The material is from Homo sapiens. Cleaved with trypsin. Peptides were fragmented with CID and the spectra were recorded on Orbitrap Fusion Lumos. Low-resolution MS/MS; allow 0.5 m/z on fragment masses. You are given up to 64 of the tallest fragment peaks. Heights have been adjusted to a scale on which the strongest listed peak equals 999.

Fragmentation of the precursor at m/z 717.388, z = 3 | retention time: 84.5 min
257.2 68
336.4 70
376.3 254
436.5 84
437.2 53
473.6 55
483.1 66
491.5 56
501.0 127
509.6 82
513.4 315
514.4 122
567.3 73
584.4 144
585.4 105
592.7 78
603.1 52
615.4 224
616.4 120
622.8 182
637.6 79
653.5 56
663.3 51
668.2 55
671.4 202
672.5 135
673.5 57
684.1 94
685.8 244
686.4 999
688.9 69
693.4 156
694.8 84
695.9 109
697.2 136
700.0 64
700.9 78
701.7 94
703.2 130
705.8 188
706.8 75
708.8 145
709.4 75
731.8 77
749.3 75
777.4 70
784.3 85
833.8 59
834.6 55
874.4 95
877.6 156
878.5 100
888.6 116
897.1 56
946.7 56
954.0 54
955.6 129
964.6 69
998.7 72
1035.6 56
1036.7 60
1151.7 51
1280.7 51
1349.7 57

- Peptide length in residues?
  A total of 16 residues.

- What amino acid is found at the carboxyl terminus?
  Lysine [K].

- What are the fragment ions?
  686.4: a5
513.4: y2
376.3: y1
615.4: b4
671.4: y4
877.6: b6
584.4: y3
501.0: y7++
514.4: y2 isotope
616.4: b4 isotope
878.5: b6 isotope
684.1: b11++
784.3: b13++
436.5: y6++
637.6: y10++
336.4: y4++
964.6: b7
257.2: y2++
1349.7: b11-NH3
1035.6: b8
653.5: y4-H2O

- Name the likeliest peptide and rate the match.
    [+229.1629]-INSAVYSADESLSAHK[+229.1629] - 99%

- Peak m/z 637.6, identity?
  It is y10++ at m/z 637.6: the last 10 residues (SADESLSAHK), charge 2+.

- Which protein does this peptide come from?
  PR domain zinc finger protein 4 (PRDM4, Q9UKN5), residues 786 to 801.